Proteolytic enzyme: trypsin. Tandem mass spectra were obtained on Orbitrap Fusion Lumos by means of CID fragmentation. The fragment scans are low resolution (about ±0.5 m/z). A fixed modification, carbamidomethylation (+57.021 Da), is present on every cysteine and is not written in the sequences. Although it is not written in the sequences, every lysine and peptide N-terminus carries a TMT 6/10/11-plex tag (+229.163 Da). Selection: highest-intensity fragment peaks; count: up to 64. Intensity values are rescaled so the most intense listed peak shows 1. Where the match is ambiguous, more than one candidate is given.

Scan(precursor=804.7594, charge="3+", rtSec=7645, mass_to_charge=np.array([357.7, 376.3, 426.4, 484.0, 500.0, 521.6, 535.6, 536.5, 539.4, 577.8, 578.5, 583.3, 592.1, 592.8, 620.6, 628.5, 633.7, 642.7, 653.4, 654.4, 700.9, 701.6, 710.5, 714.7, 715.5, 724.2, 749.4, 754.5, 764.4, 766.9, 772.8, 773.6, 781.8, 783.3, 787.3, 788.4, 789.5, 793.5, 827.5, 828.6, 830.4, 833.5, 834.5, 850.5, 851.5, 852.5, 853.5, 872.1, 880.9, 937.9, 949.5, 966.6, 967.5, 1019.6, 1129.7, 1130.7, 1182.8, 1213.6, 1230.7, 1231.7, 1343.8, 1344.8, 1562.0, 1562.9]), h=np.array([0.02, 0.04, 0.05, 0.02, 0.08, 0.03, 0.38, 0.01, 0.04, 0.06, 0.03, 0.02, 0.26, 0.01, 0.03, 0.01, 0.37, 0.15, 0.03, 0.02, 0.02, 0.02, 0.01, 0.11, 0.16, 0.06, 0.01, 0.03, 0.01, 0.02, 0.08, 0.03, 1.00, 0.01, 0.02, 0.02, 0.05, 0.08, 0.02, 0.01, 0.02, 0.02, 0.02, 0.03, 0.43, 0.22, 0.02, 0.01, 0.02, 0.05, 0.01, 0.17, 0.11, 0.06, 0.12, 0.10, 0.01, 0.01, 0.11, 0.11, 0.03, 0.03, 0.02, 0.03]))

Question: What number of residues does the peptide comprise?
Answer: Peptide length = 17 residues.

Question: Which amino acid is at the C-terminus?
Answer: Lysine [K].

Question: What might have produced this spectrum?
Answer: AFEHLGNALTYDPTNYK (high)

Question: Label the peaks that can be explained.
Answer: {"b4++": 357.7, "y1": 376.3, "y5++": 426.4, "b7++": 500.0, "b8++": 535.6, "y2": 539.4, "b9++": 592.1, "b10-H2O++": 633.7, "b10++": 642.7, "y3": 653.4, "b11++": 724.2, "y4": 754.5, "b12-H2O++ or b12-NH3++": 772.8, "b12++": 781.8, "y12++": 793.5, "b5": 827.5, "y5": 851.5, "y5 isotope": 852.5, "y6": 966.6, "y6 isotope": 967.5, "y7": 1129.7, "y7 isotope": 1130.7, "b9": 1182.8, "y8": 1230.7, "y9": 1343.8, "b12": 1562.0, "b12 isotope": 1562.9}

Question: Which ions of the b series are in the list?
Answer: b4, b5, b7, b8, b9, b10, b11 and b12.

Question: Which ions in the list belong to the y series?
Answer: y1, y2, y3, y4, y5, y6, y7, y8, y9 and y12.

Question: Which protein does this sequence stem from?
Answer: BBSome complex member BBS4 (BBS4, Q96RK4), residues 221 to 237.

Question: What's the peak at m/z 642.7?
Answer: At m/z 642.7 the ion is b10++, which denotes the first 10 residues (AFEHLGNALT), charge 2+.